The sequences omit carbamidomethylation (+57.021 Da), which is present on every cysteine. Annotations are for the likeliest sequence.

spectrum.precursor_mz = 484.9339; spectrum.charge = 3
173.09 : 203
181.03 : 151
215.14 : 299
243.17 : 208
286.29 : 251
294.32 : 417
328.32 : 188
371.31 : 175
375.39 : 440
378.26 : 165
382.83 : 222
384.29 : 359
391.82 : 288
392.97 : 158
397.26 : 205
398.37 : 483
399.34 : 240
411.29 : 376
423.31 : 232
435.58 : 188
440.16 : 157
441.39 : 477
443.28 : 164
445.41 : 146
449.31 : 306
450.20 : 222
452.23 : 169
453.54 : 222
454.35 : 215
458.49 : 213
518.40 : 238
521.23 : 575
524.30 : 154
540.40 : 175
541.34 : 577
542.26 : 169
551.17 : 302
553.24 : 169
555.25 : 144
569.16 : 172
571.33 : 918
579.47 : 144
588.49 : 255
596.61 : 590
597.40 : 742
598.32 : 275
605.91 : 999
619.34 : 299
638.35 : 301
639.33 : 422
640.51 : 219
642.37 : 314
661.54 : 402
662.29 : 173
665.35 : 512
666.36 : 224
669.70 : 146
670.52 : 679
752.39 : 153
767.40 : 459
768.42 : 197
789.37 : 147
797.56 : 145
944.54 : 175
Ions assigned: y1 181.03; y2 294.32; y3 423.31; y4 551.17; y5 665.35; y6 797.56; y7 944.54; y8++ 541.34; y9++ 605.91; y10++ 670.52; b2 243.17; a2 215.14; y5 iso1 666.36
Suggested sequence: LEEHFK(+4)NQELR(+6)
Reliability: almost certain
Mods: a SILAC label on K6 and a heavy SILAC label on R11; Chemical formula: C57[13C]6H95[2H]4N19O20; Calculated monoisotopic mass: 1451.7766 Da; Precursor error: +2.2 ppm; Bonds covered: 10 of 10; Species: Homo sapiens

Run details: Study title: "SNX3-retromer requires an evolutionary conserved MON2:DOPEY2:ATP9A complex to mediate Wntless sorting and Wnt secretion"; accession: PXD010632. Sampled organism(s): Homo sapiens. The sample: strain: RPE-1; material: cell lysate; extract: GFP nanotrap immunoprecipitation; silac channels: GFP (light), GFP-SNX3 (medium), GFP-SNX12 (heavy). enzyme=trypsin. Spectra from LTQ Orbitrap Velos, fragmentation method CID. Fragment masses are of low resolution, good to about 0.5 m/z.